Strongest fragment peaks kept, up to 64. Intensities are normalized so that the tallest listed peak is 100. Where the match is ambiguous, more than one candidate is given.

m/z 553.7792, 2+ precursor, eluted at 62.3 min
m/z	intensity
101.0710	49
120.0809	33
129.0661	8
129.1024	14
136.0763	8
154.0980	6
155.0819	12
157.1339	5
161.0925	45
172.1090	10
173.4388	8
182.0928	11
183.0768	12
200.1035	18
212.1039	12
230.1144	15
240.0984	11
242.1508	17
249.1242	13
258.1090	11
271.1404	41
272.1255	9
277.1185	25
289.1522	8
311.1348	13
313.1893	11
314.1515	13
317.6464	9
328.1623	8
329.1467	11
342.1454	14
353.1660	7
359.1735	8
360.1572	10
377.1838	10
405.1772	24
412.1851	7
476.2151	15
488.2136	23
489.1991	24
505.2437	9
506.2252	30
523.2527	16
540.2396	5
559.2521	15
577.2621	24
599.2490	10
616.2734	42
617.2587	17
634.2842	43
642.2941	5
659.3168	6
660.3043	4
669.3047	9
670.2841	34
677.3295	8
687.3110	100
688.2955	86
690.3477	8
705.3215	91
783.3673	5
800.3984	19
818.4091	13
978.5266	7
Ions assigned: b6-18 (687.3110), b6 (705.3215), b6-17 (688.2955), a1 (101.0710), y2 (161.0925), b5 (634.2842), b5-18 (616.2734), y3-18 (271.1404), imm. F (120.0809), b4 (506.2252), FE internal (277.1185), FEQ internal (405.1772), b4-17 (489.1991), b4-18 (488.2136), b7-18 (800.3984), QA internal (200.1035), b5-17 (617.2587), IQ internal (242.1508), b2 (230.1144), FEQA internal (476.2151), b7 (818.4091), TF internal (249.1242), EQA-18 internal (311.1348), b2-18 (212.1039), EQ internal (258.1090), EQ-18 internal (240.0984), QAI internal (313.1893), EQA internal (329.1467), QA-28 internal (172.1090), b3-17 (360.1572), b3 (377.1838), y3-17 (272.1255), y3 (289.1522), b3-18 (359.1735), a6 (677.3295)
Potential peptides: {"QTFEQAIQAA": "99%"}
PTMs: none | Calculated mass: 1105.5404 Da | Error: +3.1 ppm | Share of listed intensity explained: 75% | Backbone bonds with an ion: 7 of 9 | Species: Homo sapiens

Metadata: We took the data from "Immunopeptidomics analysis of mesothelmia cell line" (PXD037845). The sample was taken from Homo sapiens. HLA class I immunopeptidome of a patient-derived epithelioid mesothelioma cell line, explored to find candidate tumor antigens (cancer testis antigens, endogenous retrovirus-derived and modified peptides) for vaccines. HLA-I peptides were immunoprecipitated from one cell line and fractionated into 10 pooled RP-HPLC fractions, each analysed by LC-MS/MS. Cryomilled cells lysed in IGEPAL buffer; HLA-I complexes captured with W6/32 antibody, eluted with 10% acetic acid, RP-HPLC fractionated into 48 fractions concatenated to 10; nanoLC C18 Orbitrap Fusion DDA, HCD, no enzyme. These peptides were analyzed without prior protease digestion. For these measurements the instrument was Orbitrap Fusion.